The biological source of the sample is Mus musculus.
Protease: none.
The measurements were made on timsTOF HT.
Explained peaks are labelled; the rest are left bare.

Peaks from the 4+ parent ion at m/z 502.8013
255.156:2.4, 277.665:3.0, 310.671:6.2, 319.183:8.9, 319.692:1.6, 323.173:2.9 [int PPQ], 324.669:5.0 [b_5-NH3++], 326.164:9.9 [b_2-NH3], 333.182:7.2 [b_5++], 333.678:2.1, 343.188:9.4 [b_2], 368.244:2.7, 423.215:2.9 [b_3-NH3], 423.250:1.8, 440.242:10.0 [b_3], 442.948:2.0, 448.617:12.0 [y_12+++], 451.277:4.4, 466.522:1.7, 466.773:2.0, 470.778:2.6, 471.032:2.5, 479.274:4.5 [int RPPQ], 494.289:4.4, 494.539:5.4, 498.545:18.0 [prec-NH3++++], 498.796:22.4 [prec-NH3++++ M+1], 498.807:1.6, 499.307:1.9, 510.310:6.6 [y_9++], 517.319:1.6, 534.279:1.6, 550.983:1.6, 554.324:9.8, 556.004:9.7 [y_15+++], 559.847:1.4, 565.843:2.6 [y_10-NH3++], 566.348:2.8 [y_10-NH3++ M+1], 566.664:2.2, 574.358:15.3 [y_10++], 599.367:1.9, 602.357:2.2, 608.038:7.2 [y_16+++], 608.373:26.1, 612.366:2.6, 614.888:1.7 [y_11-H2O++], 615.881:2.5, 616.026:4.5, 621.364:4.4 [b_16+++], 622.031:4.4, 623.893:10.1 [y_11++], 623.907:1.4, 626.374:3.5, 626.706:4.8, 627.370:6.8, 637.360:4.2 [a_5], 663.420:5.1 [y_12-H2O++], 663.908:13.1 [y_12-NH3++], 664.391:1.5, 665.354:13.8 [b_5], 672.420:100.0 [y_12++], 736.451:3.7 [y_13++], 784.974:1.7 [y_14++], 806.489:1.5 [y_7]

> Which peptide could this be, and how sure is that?
1. WRPPQPVKGRVVRASFK 0.99